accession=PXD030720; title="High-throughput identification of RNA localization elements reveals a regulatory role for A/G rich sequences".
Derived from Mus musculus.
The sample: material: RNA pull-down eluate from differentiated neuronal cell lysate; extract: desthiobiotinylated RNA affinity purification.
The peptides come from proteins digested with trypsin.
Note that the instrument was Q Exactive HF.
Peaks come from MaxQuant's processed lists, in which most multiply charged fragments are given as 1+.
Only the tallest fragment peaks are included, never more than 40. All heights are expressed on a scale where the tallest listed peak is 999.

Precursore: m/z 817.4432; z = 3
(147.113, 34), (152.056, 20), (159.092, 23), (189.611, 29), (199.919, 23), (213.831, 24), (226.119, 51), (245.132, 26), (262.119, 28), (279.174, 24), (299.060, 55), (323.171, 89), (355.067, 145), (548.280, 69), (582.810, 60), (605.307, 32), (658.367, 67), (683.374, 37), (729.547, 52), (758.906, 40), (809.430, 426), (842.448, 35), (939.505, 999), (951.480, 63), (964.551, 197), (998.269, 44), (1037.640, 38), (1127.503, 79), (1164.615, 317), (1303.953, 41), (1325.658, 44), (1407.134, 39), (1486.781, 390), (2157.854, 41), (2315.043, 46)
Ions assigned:
226.119: int. PQ
323.171: int. PPQ
548.280: int. PPQPGA
582.810: y12++
658.367: y6
683.374: b7
842.448: y8
939.505: y9
964.551: b10
1164.615: y12
1486.781: y15
Candidate: EGVLGQVPLAPPQPGAPPSPAPARF 0.90
Mods: none
Theoretical neutral mass: 2449.3118 Da
Mass error: -1.6 ppm
Share of listed intensity explained: 62%
Backbone bonds with an ion: 6 of 24
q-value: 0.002
Species: Mus musculus
Peptide ends: one end was not made by the enzyme